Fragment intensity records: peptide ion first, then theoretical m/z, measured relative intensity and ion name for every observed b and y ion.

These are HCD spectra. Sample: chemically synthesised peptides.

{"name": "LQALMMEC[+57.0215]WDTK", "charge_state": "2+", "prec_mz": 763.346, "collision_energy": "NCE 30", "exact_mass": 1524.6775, "ms2": {"1284.542": [15, "y10+"], "1213.505": [9, "y9+"], "1100.421": [22, "y8+"], "969.380": [27, "y7+"], "838.340": [17, "y6+"], "709.297": [18, "y5+"], "557.312": [2, "b5+"], "550.714": [1, "y8++"], "549.267": [11, "y4+"], "426.271": [10, "b4+"], "363.187": [8, "y3+"], "313.187": [86, "b3+"], "248.160": [17, "y2+"], "242.150": [100, "b2+"], "147.113": [7, "y1+"]}}

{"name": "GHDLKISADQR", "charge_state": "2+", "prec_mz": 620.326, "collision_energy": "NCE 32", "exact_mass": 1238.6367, "ms2": {"1045.564": [43, "y9+"], "937.474": [25, "b9+"], "930.537": [32, "y8+"], "817.453": [40, "y7+"], "751.410": [2, "b7+"], "689.358": [53, "y6+"], "664.378": [14, "b6+"], "591.815": [7, "y10++"], "576.274": [33, "y5+"], "551.294": [12, "b5+"], "523.285": [8, "y9++"], "489.242": [5, "y4+"], "423.199": [30, "b4+"], "418.204": [3, "y3+"], "409.230": [3, "y7++"], "310.115": [65, "b3+"], "303.178": [100, "y2+"], "195.088": [47, "b2+"], "175.119": [18, "y1+"]}}

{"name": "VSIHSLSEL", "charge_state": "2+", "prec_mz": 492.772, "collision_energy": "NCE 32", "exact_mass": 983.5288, "ms2": {"885.468": [8, "y8+"], "853.441": [20, "b8+"], "798.436": [4, "y7+"], "724.399": [24, "b7+"], "685.352": [6, "y6+"], "637.367": [21, "b6+"], "548.293": [2, "y5+"], "524.283": [32, "b5+"], "437.251": [31, "b4+"], "427.224": [1, "b8++"], "362.703": [3, "b7++"], "348.177": [5, "y3+"], "261.145": [3, "y2+"], "187.108": [10, "b2+"], "132.102": [100, "y1+"]}}

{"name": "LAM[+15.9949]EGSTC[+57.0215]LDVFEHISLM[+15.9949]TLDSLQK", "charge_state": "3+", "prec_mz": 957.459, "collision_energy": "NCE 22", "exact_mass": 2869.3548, "ms2": {"1343.624": [26, "y23++"], "1270.106": [79, "y22++"], "1205.585": [100, "y21++"], "1177.074": [40, "y20++"], "1133.558": [58, "y19++"], "1083.035": [30, "y18++"], "960.448": [6, "b17++"], "946.477": [12, "y16++"], "839.429": [8, "y14++"], "706.308": [10, "b7+"], "605.260": [11, "b6+"], "518.228": [7, "b5+"], "475.287": [8, "y4+"], "461.206": [30, "b4+"], "332.164": [26, "b3+"], "185.128": [11, "b2+"]}}

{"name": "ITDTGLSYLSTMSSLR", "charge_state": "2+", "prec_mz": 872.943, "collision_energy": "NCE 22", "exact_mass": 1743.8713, "ms2": {"1530.747": [14, "y14+"], "1415.720": [10, "y13+"], "1314.672": [27, "y12+"], "1283.619": [4, "b12+"], "1257.651": [19, "y11+"], "1152.578": [4, "b11+"], "1144.567": [100, "y10+"], "1057.535": [59, "y9+"], "1051.531": [7, "b10+"], "964.499": [23, "b9+"], "894.471": [65, "y8+"], "851.415": [28, "b8+"], "816.401": [12, "y15++"], "781.387": [82, "y7+"], "765.877": [14, "y14++"], "708.364": [8, "y13++"], "694.355": [30, "y6+"], "688.351": [19, "b7+"], "601.319": [41, "b6+"], "593.308": [20, "y5+"], "488.235": [25, "b5+"], "462.267": [23, "y4+"], "431.214": [15, "b4+"], "375.235": [11, "y3+"], "330.166": [8, "b3+"], "288.203": [5, "y2+"], "215.139": [17, "b2+"], "175.119": [11, "y1+"]}}

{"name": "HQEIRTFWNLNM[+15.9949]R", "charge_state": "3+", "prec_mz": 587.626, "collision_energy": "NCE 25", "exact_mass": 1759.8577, "ms2": {"912.469": [3, "b7+"], "849.404": [5, "y6+"], "812.407": [100, "y12++"], "793.880": [3, "b12++"], "748.377": [86, "y11++"], "720.363": [3, "b11++"], "683.856": [16, "y10++"], "663.341": [8, "b10++"], "663.324": [8, "y5+"], "627.314": [5, "y9++"], "606.799": [7, "b9++"], "549.778": [7, "b8++"], "549.281": [3, "y4+"], "456.738": [6, "b7++"], "436.197": [16, "y3+"], "395.167": [6, "b3+"], "383.204": [3, "b6++"], "332.680": [2, "b5++"], "266.125": [22, "b2+"], "175.119": [11, "y1+"]}}

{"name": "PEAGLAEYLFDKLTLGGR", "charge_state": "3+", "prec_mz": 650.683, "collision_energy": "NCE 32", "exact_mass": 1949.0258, "ms2": {"1482.795": [7, "y13+"], "1411.758": [10, "y12+"], "1282.715": [21, "y11+"], "1119.652": [26, "y10+"], "1006.568": [56, "y9+"], "944.472": [7, "b9+"], "926.994": [47, "y17++"], "862.473": [100, "y16++"], "859.500": [41, "y8+"], "831.388": [20, "b8+"], "826.954": [39, "y15++"], "798.443": [15, "y14++"], "744.473": [31, "y7+"], "741.901": [39, "y13++"], "706.383": [17, "y12++"], "668.325": [26, "b7+"], "641.861": [22, "y11++"], "616.378": [44, "y6+"], "560.330": [8, "y10++"], "539.282": [9, "b6+"], "503.788": [12, "y9++"], "503.294": [56, "y5+"], "468.245": [11, "b5+"], "430.253": [5, "y8++"], "402.246": [13, "y4+"], "372.740": [8, "y7++"], "355.161": [12, "b4+"], "298.140": [28, "b3+"], "289.162": [18, "y3+"], "227.103": [82, "b2+"], "175.119": [12, "y1+"]}}

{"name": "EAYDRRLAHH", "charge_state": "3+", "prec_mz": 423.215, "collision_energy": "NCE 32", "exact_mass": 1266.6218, "ms2": {"569.797": [8, "y9++"], "556.783": [30, "b9++"], "534.278": [18, "y8++"], "488.254": [10, "b8++"], "452.747": [13, "y7++"], "395.233": [12, "y6++"], "293.136": [2, "y2+"], "201.087": [4, "b2+"], "156.077": [100, "y1+"]}}

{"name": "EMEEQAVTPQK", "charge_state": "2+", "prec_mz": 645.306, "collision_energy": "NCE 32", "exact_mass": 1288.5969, "ms2": {"1029.521": [24, "y9+"], "900.479": [20, "y8+"], "771.436": [20, "y7+"], "718.271": [4, "b6+"], "647.234": [1, "b5+"], "643.377": [39, "y6+"], "572.340": [18, "y5+"], "519.176": [1, "b4+"], "473.272": [63, "y4+"], "390.133": [6, "b3+"], "372.224": [100, "y3+"], "275.171": [8, "y2+"], "261.090": [15, "b2+"], "147.113": [8, "y1+"]}}

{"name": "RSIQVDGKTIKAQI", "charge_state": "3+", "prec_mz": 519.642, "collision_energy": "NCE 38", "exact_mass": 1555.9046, "ms2": {"1098.627": [4, "b10+"], "1072.636": [1, "y10+"], "985.543": [3, "b9+"], "973.568": [2, "y9+"], "884.495": [11, "b8+"], "858.541": [3, "y8+"], "801.519": [1, "y7+"], "756.400": [22, "b7+"], "713.412": [2, "b13++"], "699.378": [83, "b6+"], "673.424": [17, "y6+"], "657.393": [1, "y12++"], "649.383": [8, "b12++"], "613.864": [6, "b11++"], "584.352": [24, "b5+"], "572.377": [10, "y5+"], "549.817": [11, "b10++"], "536.822": [1, "y10++"], "493.275": [25, "b9++"], "487.287": [4, "y9++"], "485.283": [100, "b4+"], "459.293": [30, "y4+"], "442.751": [2, "b8++"], "429.774": [4, "y8++"], "401.263": [3, "y7++"], "357.224": [55, "b3+"], "350.193": [1, "b6++"], "331.198": [3, "y3+"], "292.679": [1, "b5++"], "260.160": [7, "y2+"], "244.140": [8, "b2+"], "230.150": [1, "y4++"], "132.102": [12, "y1+"]}}

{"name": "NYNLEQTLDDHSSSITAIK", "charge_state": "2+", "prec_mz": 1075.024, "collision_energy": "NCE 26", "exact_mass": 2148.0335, "ms2": {"1644.807": [38, "y15+"], "1515.765": [38, "y14+"], "1387.706": [46, "y13+"], "1286.659": [45, "y12+"], "1173.575": [69, "y11+"], "1058.548": [47, "y10+"], "1018.003": [15, "y18++"], "945.429": [25, "b17++"], "943.521": [39, "y9+"], "936.471": [100, "y17++"], "879.449": [44, "y16++"], "863.389": [12, "b7+"], "806.462": [15, "y8+"], "762.342": [17, "b6+"], "719.430": [9, "y7+"], "634.283": [43, "b5+"], "505.241": [51, "b4+"], "432.282": [34, "y4+"], "392.156": [35, "b3+"], "331.234": [16, "y3+"], "278.114": [55, "b2+"], "260.197": [12, "y2+"], "147.113": [7, "y1+"]}}

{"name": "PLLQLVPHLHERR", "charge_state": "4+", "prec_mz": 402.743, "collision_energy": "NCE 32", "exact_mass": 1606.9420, "ms2": {"944.517": [1, "y7+"], "710.406": [3, "y5+"], "699.410": [4, "y11++"], "642.868": [9, "y10++"], "597.322": [4, "y4+"], "578.839": [12, "y9++"], "565.371": [12, "b5+"], "522.297": [7, "y8++"], "472.762": [100, "y7++"], "460.263": [2, "y3+"], "452.287": [35, "b4+"], "424.236": [19, "y6++"], "355.706": [9, "y5++"], "331.220": [8, "y2+"], "324.228": [12, "b3+"], "315.511": [9, "y7+++"], "299.164": [1, "y4++"], "283.160": [1, "y6+++"], "211.144": [17, "b2+"], "175.119": [18, "y1+"]}}